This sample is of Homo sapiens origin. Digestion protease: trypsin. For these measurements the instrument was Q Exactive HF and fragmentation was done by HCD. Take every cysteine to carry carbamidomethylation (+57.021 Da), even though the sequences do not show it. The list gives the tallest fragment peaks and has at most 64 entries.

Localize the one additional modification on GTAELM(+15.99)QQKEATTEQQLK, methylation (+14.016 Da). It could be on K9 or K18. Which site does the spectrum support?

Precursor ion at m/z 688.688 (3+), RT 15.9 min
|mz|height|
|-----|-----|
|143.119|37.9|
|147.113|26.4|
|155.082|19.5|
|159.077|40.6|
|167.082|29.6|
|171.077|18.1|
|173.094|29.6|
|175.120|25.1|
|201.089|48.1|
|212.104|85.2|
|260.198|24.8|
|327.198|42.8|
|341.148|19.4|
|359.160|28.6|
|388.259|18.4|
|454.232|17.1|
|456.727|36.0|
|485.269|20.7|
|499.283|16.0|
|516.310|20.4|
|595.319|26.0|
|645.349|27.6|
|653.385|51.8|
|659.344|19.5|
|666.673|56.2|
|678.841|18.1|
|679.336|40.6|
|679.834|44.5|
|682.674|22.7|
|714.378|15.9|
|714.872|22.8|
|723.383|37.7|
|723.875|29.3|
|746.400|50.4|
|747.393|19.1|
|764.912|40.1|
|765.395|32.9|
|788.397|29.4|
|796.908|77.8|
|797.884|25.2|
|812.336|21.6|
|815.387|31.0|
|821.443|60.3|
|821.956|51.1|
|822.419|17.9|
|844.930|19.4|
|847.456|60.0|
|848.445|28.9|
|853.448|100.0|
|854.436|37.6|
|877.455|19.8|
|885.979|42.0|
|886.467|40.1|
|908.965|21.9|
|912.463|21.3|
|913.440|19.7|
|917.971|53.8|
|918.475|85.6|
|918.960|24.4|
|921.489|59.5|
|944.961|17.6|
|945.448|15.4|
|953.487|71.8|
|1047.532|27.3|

The site turns out to be K9: GTAELM(+15.99)QQK(+14.02)EATTEQQLK. The ion evidence from y6 at 746.400, y7 at 847.456 and y8 at 918.475 matches a modified K9 and not a modification on K18.

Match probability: 85%
Explained peaks:
147.11  y1
155.08  int TA-H2O
159.08  b2
173.09  int TA
201.09  int AE
212.10  b3-H2O
260.20  y2
341.15  b4-H2O
359.16  b4
388.26  y3
454.23  b5-H2O
499.28  y4-NH3
516.31  y4
595.32  y10^2+
645.35  y5
659.34  y11^2+
682.67  p-H2O^3+
714.38  y12-H2O^2+
714.87  y12-NH3^2+
723.38  y12^2+
746.40  y6
788.40  y13-NH3^2+
796.91  y13^2+
821.44  y14-CH4SO^2+
844.93  y14-NH3^2+
847.46  y7
853.45  y14^2+
908.97  y15-H2O^2+
917.97  y15^2+
918.48  y8
921.49  y16-CH4SO^2+
944.96  y16-NH3^2+
953.49  y16^2+
1047.53  y9